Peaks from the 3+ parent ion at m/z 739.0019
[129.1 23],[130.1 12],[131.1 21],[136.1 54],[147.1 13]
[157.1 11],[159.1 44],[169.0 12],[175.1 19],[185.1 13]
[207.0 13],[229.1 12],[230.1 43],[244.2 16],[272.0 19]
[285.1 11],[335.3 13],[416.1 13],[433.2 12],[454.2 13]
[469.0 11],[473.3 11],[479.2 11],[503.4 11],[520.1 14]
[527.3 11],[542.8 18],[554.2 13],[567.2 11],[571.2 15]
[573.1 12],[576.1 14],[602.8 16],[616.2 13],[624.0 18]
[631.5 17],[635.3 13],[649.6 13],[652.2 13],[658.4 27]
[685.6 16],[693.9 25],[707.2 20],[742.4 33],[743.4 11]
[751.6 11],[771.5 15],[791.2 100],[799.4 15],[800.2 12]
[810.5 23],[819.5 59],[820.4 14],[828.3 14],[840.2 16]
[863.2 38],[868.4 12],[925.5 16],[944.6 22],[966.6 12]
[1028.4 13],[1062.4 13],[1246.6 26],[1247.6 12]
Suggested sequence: SAAYSGPPAS[+79.9663]PSHDTAALAHAR
Match confidence: almost certain
Modified residues: phosphorylation on S10
Theoretical neutral mass: 2213.9855 Da
Precursor error: -0.7 ppm
Share of listed intensity explained: 57%
Protein: Serine/threonine-protein kinase MARK1 (Mark1, O08678)
Position in protein: 624-645
Organism: Rattus norvegicus
Neutral mass: 2213.984 Da
Order not fixed by the main ion series: S1-A2, Y4-G6, P8-A9, P11-S12, T15-A17, A19-A21
Ion assignments:
[129.1 23] n/a,[130.1 12] n/a,[131.1 21] a2,[136.1 54] Imm-Y,[147.1 13] n/a
[157.1 11] y1-H2O,[159.1 44] b2,[169.0 12] n/a,[175.1 19] y1,[185.1 13] n/a
[207.0 13] n/a,[229.1 12] y2-NH3,[230.1 43] b3,[244.2 16] n/a,[272.0 19] n/a
[285.1 11] n/a,[335.3 13] n/a,[416.1 13] n/a,[433.2 12] n/a,[454.2 13] y4
[469.0 11] n/a,[473.3 11] n/a,[479.2 11] n/a,[503.4 11] n/a,[520.1 14] n/a
[527.3 11] n/a,[542.8 18] n/a,[554.2 13] n/a,[567.2 11] y5,[571.2 15] n/a
[573.1 12] n/a,[576.1 14] n/a,[602.8 16] n/a,[616.2 13] n/a,[624.0 18] y12++
[631.5 17] n/a,[635.3 13] n/a,[649.6 13] n/a,[652.2 13] n/a,[658.4 27] y13-H3PO4++
[685.6 16] n/a,[693.9 25] y14-H3PO4++,[707.2 20] y13++,[742.4 33] y15-H3PO4++,[743.4 11] n/a
[751.6 11] n/a,[771.5 15] n/a,[791.2 100] y15++,[799.4 15] n/a,[800.2 12] n/a
[810.5 23] y8,[819.5 59] y17-H3PO4++,[820.4 14] n/a,[828.3 14] n/a,[840.2 16] y16++
[863.2 38] y18-H3PO4++,[868.4 12] y17++ or b19-H3PO4++,[925.5 16] y9,[944.6 22] y19-H3PO4++,[966.6 12] n/a
[1028.4 13] n/a,[1062.4 13] y10,[1246.6 26] y12,[1247.6 12] y12 M+1

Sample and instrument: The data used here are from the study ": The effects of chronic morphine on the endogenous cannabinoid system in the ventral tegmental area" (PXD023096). Sample organism: Rattus norvegicus. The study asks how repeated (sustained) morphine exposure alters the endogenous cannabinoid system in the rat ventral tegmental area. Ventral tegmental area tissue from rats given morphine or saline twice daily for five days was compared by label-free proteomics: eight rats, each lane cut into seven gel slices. Conditions of this sample: strain: Sprague Dawley; material: ventral tegmental area tissue; extract: RIPA lysate, SDS-PAGE in-gel trypsin digest. MS instrument: Orbitrap Fusion Lumos. Fragment tolerance: 0.5 m/z.